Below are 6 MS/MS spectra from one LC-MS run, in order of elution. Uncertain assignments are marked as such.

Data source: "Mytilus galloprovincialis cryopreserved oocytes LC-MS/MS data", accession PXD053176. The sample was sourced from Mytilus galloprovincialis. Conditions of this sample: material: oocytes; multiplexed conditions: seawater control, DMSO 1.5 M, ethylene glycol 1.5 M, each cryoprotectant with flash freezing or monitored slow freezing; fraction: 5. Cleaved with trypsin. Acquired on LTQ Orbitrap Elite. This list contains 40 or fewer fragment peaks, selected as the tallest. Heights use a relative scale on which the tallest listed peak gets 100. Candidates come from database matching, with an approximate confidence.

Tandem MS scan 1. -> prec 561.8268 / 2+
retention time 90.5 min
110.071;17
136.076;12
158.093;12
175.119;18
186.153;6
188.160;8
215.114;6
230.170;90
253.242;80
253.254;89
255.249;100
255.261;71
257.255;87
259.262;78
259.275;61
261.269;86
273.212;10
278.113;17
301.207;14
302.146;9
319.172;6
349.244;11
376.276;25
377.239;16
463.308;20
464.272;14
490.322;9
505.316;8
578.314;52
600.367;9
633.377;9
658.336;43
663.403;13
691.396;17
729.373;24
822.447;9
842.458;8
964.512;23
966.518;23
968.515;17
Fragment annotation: no assignments
Possible peptides: unknown
Observed mass: 1121.639 Da

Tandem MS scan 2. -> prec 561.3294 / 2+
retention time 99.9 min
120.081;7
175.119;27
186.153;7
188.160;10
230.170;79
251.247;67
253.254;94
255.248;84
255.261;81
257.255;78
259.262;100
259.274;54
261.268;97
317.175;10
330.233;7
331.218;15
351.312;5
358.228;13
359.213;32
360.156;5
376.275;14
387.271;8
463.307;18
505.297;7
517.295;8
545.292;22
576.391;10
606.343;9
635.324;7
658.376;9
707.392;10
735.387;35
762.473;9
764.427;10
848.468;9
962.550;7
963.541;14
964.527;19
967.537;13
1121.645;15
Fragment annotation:
| m/z | ion |
|---|---|
| 175.119 | y1 |
| 387.271 | y3 |
| 764.427 | y6 |
| 358.228 | b1 |
| 505.297 | b2 |
| 606.343 | b3 |
| 735.387 | b4 |
| 848.468 | b5 |
| 330.233 | a1 |
| 707.392 | a4 |
| 1121.645 | precursor |
| 120.081 | imm. F |
| 230.170 | cleaved tag |
Possible peptides: {"[+229.1629]-QFTELVR": 0.75, "none of these": 0.25}
Observed mass: 1120.644 Da

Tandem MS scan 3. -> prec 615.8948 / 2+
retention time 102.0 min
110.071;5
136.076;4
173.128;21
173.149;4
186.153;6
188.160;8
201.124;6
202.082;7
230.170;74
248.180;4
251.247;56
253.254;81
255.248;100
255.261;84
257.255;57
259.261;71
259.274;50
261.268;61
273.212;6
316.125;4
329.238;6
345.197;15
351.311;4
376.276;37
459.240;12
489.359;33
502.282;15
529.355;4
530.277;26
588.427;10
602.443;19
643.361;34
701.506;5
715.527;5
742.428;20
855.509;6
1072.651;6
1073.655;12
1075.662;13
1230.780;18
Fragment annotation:
| m/z | ion |
|---|---|
| 376.276 | y1 |
| 489.359 | y2 |
| 588.427 | y3 |
| 701.506 | y4 |
| 345.197 | b1 |
| 459.240 | b2 |
| 530.277 | b3 |
| 643.361 | b4 |
| 742.428 | b5 |
| 855.509 | b6 |
| 502.282 | a3 |
| 1230.780 | precursor |
| 230.170 | cleaved tag |
Possible peptides: {"[+229.1629]-DNALVLK[+229.1629]": 0.90}
Molecular formula: C50[13C]8H101N11[15N]2O15 | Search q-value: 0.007 | Observed mass: 1229.775 Da

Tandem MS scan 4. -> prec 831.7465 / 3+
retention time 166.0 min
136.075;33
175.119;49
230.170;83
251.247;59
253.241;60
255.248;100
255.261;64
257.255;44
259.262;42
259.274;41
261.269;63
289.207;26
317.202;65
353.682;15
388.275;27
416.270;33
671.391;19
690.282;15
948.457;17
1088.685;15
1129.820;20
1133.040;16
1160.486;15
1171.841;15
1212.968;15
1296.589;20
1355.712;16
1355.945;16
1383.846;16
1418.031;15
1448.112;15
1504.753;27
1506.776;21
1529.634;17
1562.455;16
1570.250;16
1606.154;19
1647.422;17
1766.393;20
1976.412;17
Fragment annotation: no assignments
Possible peptides: none found
Observed mass: 2492.218 Da

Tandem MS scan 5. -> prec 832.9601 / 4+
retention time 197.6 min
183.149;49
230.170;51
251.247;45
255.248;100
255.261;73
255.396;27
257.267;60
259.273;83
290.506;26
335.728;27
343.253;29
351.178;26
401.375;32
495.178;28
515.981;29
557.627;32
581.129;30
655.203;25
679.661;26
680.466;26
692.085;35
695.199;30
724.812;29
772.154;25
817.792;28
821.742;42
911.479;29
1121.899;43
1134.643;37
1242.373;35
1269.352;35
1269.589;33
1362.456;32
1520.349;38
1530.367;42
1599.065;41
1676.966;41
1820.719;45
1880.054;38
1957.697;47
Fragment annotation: no assignments
Possible peptides: no confident match
Observed mass: 3327.811 Da

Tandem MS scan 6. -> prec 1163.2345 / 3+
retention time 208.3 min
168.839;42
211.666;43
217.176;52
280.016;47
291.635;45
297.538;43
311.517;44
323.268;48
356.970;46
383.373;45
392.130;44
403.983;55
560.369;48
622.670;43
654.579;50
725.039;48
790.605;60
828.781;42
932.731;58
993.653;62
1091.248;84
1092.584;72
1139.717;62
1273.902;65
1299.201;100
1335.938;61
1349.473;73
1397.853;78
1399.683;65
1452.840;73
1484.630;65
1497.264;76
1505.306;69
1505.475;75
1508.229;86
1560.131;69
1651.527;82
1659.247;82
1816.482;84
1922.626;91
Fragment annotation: no assignments
Possible peptides: no confident match
Observed mass: 3486.682 Da